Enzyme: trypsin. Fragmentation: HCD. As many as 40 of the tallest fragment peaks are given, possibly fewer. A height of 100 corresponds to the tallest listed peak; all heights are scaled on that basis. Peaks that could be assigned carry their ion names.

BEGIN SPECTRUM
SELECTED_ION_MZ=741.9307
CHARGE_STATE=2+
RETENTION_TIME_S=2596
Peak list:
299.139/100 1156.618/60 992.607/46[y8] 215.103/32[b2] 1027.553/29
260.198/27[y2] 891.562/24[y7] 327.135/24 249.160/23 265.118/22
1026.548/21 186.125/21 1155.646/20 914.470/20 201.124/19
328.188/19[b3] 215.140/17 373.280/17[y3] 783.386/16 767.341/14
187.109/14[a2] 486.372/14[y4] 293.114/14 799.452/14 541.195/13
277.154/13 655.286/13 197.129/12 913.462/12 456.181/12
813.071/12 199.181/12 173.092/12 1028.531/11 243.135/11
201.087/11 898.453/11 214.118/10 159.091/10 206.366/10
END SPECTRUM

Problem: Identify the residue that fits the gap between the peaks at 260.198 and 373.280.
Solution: It works out to 113.082, which fits leucine or isoleucine (L/I) (residue mass 113.084).

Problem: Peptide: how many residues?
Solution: Length: 12 residues.

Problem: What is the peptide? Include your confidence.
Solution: VDIYTYELLILK
Estimated probability: 99%